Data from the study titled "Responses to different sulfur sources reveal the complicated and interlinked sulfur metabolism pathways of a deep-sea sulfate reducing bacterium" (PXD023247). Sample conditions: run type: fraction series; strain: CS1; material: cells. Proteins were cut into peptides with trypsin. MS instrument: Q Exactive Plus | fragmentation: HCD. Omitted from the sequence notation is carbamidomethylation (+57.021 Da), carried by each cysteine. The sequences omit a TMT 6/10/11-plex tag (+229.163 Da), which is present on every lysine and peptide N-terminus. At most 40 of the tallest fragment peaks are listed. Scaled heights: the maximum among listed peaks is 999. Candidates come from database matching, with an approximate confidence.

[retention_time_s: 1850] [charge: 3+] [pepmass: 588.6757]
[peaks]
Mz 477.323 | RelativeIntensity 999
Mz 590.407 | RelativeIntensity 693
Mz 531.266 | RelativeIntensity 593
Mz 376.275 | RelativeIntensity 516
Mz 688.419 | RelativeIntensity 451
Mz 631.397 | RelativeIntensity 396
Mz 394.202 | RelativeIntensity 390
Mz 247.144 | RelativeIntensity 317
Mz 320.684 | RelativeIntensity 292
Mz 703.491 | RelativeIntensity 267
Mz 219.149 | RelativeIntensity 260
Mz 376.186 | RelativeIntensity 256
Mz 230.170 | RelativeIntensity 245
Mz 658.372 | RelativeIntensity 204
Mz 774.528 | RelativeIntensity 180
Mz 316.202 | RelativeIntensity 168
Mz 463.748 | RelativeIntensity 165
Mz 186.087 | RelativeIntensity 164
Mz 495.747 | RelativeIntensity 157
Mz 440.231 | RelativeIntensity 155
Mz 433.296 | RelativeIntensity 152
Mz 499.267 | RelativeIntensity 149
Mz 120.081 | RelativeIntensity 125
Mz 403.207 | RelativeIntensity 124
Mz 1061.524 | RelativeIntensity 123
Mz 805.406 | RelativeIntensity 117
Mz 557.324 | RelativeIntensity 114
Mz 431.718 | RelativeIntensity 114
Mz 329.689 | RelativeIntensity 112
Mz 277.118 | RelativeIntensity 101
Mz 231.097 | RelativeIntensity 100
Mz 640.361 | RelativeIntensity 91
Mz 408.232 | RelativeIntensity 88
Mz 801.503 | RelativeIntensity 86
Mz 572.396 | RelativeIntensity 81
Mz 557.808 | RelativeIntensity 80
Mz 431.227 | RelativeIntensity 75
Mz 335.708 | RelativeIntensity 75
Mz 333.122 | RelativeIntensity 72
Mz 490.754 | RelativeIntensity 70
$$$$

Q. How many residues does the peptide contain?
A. Number of residues: 12.

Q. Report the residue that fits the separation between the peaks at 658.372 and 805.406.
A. The interval measures 147.034 and matches methionine (M) with oxidation, residue mass 147.035.

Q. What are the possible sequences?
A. VNNTM(ox)GQALLTK (prob. 99%)

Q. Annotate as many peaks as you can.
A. [(477.323, "y2"), (590.407, "y3"), (376.275, "y1"), (703.491, "y4"), (230.170, "whole tag"), (658.372, "b4"), (774.528, "y5"), (1061.524, "b8"), (805.406, "b5"), (557.324, "b3"), (640.361, "b4-H2O"), (572.396, "y3-H2O"), (333.122, "internal-M(ox)GQ")]

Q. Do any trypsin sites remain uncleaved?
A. None present.

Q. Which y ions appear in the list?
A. y1, y2, y3, y4 and y5.